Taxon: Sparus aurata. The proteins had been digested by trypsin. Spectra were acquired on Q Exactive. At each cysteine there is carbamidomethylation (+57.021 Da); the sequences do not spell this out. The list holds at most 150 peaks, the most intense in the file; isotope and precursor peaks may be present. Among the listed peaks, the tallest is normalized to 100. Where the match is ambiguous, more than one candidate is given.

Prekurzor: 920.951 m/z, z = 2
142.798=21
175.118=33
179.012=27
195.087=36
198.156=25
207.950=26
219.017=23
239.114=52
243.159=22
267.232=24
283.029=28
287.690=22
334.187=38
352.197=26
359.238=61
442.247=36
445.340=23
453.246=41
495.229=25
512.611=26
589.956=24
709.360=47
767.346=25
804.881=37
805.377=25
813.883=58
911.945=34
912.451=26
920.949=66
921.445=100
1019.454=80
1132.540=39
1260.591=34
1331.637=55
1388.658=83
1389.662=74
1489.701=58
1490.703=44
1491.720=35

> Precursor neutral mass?
It comes to 1839.887 Da, via (m/z − 1.00728) × 2.

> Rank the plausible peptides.
1. LTHTGAQINEAACDLAR (prob. 99%)

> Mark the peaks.
y1 175.118 | TH internal 239.114 | b3-18 334.187 | b3 352.197 | y3 359.238 | b4 453.246 | b7 709.360 | y15-18^2 804.881 | y15-18^2+i 805.377 | y15^2 813.883 | p-18^2 911.945 | p-18^2+i 912.451 | p^2 920.949 | p^2+i 921.445 | y9 1019.454 | y10 1132.540 | y11 1260.591 | y12 1331.637 | y13 1388.658 | y13+i 1389.662 | y14 1489.701 | y14+i 1490.703

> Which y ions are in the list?
y1, y3, y9, y10, y11, y12, y13, y14 and y15.